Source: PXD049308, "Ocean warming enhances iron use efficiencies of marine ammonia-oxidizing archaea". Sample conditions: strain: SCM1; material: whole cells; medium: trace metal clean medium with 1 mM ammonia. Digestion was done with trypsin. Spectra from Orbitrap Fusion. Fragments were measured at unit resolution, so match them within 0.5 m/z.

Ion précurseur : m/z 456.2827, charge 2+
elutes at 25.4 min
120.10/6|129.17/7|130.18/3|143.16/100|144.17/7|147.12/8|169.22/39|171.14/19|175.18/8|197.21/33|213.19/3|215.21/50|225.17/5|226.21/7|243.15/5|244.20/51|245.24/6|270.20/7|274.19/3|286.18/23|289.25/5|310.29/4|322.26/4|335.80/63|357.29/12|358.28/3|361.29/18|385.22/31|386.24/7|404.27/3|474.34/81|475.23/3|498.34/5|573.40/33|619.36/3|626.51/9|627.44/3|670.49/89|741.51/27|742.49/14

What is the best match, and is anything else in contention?
#1 GIDGIVIPK 99%

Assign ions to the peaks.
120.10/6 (none)|129.17/7 (y1-H2O)|130.18/3 (none)|143.16/100 (a2)|144.17/7 (none)|147.12/8 (y1)|169.22/39 (none)|171.14/19 (b2)|175.18/8 (none)|197.21/33 (none)|213.19/3 (none)|215.21/50 (none)|225.17/5 (none)|226.21/7 (y2-H2O)|243.15/5 (none)|244.20/51 (y2)|245.24/6 (none)|270.20/7 (none)|274.19/3 (none)|286.18/23 (b3)|289.25/5 (none)|310.29/4 (none)|322.26/4 (none)|335.80/63 (none)|357.29/12 (y3)|358.28/3 (y3 isotope)|361.29/18 (none)|385.22/31 (none)|386.24/7 (none)|404.27/3 (none)|474.34/81 (none)|475.23/3 (none)|498.34/5 (none)|573.40/33 (none)|619.36/3 (none)|626.51/9 (y6)|627.44/3 (y6 isotope)|670.49/89 (none)|741.51/27 (y7)|742.49/14 (y7 isotope)

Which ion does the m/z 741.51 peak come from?
At m/z 741.51 the ion is y7, which denotes the last 7 residues (DGIVIPK), charge 1+.

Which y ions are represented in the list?
y1, y2, y3, y6 and y7.

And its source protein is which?
Citryl-CoA lyase (Nmar_1621, A9A639), residues 87 to 95.

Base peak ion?
Assignment for m/z 143.16: a2, i.e. the first 2 residues (GI), charge 1+, minus CO.